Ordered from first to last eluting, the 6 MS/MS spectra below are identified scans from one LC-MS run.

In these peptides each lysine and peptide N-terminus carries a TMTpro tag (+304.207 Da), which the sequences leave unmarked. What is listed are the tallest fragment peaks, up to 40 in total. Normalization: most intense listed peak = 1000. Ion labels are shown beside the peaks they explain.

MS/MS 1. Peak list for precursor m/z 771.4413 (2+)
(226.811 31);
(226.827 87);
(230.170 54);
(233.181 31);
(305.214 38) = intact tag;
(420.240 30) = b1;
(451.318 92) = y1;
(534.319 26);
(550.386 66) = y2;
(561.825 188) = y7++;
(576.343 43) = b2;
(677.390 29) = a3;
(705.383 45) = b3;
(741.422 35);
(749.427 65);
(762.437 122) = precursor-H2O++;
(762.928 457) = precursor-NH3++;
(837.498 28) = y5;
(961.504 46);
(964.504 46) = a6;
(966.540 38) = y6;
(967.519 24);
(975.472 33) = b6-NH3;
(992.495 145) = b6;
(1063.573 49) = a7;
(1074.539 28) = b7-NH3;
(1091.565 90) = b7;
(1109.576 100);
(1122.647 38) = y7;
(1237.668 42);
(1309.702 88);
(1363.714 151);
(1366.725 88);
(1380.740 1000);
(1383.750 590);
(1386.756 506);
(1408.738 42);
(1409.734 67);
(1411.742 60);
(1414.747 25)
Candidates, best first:
- DRETGEVK	99%
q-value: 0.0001

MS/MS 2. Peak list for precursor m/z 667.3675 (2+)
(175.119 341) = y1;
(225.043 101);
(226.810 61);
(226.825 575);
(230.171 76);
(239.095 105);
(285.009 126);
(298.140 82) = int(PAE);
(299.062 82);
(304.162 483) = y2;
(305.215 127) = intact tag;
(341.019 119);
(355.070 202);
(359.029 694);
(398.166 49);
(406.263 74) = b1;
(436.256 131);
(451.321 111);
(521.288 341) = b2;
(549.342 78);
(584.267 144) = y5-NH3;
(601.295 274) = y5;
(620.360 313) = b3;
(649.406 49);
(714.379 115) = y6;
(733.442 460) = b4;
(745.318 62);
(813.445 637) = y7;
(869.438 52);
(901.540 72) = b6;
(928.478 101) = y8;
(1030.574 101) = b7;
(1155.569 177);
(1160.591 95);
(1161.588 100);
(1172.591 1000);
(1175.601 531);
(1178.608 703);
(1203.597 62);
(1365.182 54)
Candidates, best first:
- TDVLPAEER	99%
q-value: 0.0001

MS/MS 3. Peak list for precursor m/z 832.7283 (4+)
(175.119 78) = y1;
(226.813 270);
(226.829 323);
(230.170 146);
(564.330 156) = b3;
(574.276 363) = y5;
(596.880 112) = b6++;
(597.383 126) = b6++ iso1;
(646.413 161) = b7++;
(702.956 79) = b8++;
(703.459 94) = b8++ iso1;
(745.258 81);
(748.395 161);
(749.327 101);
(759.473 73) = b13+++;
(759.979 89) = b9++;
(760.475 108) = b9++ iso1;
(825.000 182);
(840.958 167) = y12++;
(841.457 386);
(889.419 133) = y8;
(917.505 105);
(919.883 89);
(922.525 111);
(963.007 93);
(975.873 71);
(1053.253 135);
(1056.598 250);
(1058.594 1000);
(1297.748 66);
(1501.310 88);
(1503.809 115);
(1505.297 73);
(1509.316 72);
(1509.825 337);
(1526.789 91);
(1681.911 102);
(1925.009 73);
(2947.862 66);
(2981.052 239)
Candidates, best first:
- TGTPVKVINEPVKYSVEPNGMR	90%
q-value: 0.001

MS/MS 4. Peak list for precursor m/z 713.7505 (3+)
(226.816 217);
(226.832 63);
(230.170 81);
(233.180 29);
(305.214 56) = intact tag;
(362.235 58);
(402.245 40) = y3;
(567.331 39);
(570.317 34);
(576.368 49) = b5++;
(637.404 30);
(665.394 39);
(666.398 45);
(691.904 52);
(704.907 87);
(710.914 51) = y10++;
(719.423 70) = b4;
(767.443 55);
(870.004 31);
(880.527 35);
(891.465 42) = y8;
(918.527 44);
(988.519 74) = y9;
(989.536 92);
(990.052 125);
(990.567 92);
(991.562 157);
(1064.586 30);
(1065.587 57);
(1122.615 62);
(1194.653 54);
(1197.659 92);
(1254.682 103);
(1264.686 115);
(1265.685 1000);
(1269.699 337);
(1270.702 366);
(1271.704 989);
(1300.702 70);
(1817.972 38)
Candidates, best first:
- SVLDKPGFGVELNR	90%
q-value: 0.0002

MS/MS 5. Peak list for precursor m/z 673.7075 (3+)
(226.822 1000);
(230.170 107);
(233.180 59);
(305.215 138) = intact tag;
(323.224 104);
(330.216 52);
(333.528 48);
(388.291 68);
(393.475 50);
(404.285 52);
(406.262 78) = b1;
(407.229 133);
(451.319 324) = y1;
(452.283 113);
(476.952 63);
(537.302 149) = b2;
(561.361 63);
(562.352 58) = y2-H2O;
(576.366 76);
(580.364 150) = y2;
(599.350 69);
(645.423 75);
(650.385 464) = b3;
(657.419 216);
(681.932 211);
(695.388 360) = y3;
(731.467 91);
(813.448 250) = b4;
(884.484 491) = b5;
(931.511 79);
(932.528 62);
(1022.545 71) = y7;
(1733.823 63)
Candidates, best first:
- TMLYAINGGVDEK	99%
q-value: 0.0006

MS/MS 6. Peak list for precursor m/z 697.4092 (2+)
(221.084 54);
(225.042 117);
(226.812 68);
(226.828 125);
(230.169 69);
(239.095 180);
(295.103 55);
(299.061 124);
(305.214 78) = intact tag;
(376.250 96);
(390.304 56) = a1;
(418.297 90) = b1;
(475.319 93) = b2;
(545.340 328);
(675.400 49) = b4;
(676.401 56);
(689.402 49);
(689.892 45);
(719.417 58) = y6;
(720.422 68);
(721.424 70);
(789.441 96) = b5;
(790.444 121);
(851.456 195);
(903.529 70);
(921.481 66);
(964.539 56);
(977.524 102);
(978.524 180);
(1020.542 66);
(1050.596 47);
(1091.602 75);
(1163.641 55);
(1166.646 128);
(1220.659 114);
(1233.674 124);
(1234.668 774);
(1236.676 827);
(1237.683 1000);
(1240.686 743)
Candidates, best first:
- LGAENIFLGR	90%
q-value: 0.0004

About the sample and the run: The protease used was trypsin. The instrument in this experiment was Orbitrap Fusion Lumos.